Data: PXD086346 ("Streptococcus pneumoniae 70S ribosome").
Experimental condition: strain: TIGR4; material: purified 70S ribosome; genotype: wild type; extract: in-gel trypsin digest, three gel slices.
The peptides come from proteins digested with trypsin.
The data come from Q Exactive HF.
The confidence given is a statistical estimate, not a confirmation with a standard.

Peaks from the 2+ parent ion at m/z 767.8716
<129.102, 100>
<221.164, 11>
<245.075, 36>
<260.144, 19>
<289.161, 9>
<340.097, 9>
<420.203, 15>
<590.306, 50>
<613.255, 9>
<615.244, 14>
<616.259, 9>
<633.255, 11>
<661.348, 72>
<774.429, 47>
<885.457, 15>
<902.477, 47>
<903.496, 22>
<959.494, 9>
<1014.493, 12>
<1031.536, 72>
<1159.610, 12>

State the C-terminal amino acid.
Arginine, i.e. R.

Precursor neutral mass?
Multiplying (m/z − 1.00728) by 2 gives a neutral mass of 1533.729 Da.

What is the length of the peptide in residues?
14 amino acid residues.

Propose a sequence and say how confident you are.
#1 EDMKEQLAGLMGGR	secure, 99%

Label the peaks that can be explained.
661.348 (y7+), 1031.536 (y10+), 590.306 (y6+), 774.429 (y8+), 902.477 (y9+), 245.075 (b2+), 260.144 (int. MK), 885.457 (y9-NH3+), 420.203 (y4+), 615.244 (b5-H2O+), 1014.493 (y10-NH3+), 1159.610 (y11+), 633.255 (b5+), 289.161 (y3+)

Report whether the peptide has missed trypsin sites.
Total missed: 1 (after K4).

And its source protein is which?
ATP-dependent zinc metalloprotease FtsH (ftsH, O69076), residues 495 to 508.

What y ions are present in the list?
y3, y4, y6, y7, y8, y9, y10 and y11.